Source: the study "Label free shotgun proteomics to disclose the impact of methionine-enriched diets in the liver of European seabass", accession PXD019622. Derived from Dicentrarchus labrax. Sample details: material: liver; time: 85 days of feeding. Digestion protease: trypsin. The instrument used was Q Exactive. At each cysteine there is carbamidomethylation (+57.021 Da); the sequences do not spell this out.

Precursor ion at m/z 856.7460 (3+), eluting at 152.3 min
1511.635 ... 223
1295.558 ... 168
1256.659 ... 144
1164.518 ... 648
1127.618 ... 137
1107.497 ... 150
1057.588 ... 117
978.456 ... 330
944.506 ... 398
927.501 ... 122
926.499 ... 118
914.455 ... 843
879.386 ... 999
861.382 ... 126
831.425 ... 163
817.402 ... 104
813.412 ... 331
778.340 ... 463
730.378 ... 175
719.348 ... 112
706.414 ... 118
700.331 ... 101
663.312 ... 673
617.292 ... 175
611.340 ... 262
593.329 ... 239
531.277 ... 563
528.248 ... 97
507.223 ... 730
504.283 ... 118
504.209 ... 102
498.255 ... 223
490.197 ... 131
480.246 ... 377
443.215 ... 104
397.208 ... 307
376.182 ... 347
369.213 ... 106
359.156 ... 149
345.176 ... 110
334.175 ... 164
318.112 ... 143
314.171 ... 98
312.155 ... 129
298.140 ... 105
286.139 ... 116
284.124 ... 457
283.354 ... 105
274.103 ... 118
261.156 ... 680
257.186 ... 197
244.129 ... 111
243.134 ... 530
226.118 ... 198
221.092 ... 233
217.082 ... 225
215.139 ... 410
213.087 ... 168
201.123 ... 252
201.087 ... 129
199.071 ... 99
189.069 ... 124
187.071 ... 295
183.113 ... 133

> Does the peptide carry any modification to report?
The answer is no.

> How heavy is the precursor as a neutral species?
By the relation M = (m/z − 1.00728) × 3, M is 2567.216 Da.

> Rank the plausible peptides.
YGIPDALTILSEMGEVTDGVMDNK
Confidence in the match: 0.99
Competing matches: none close

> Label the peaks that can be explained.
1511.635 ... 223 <y14>
1295.558 ... 168 <y12>
1256.659 ... 144 <unknown>
1164.518 ... 648 <y11>
1127.618 ... 137 <unknown>
1107.497 ... 150 <y10>
1057.588 ... 117 <b10>
978.456 ... 330 <y9>
944.506 ... 398 <b9>
927.501 ... 122 <b9-H2O 13C>
926.499 ... 118 <b9-H2O>
914.455 ... 843 <unknown>
879.386 ... 999 <y8>
861.382 ... 126 <y8-H2O>
831.425 ... 163 <b8>
817.402 ... 104 <unknown>
813.412 ... 331 <b8-H2O>
778.340 ... 463 <y7>
730.378 ... 175 <b7>
719.348 ... 112 <unknown>
706.414 ... 118 <unknown>
700.331 ... 101 <unknown>
663.312 ... 673 <y6>
617.292 ... 175 <b6>
611.340 ... 262 <internal PDALTI>
593.329 ... 239 <unknown>
531.277 ... 563 <unknown>
528.248 ... 97 <b5-H2O>
507.223 ... 730 <y4>
504.283 ... 118 <unknown>
504.209 ... 102 <unknown>
498.255 ... 223 <internal PDALT>
490.197 ... 131 <y4-NH3>
480.246 ... 377 <unknown>
443.215 ... 104 <unknown>
397.208 ... 307 <internal IPDA>
376.182 ... 347 <y3>
369.213 ... 106 <unknown>
359.156 ... 149 <y3-NH3>
345.176 ... 110 <unknown>
334.175 ... 164 <b3>
318.112 ... 143 <internal EMG>
314.171 ... 98 <unknown>
312.155 ... 129 <unknown>
298.140 ... 105 <unknown>
286.139 ... 116 <internal GEV>
284.124 ... 457 <internal PDA>
283.354 ... 105 <unknown>
274.103 ... 118 <internal TDG>
261.156 ... 680 <y2>
257.186 ... 197 <unknown>
244.129 ... 111 <y2-NH3>
243.134 ... 530 <unknown>
226.118 ... 198 <unknown>
221.092 ... 233 <b2>
217.082 ... 225 <internal SE>
215.139 ... 410 <internal LT>
213.087 ... 168 <internal PD>
201.123 ... 252 <internal LS>
201.087 ... 129 <unknown>
199.071 ... 99 <internal SE-H2O>
189.069 ... 124 <internal MG>
187.071 ... 295 <internal DA>
183.113 ... 133 <internal LS-H2O>

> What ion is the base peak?
What appears at m/z 879.386 is y8, namely the last 8 residues (TDGVMDNK), charge 1+.

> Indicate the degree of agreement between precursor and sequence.
m/z (calc) = 856.7451; error = +1.0 ppm.

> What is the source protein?
PAT complex subunit CCDC47 (ccdc47, A0A8C4EVU1), residues 322 to 345.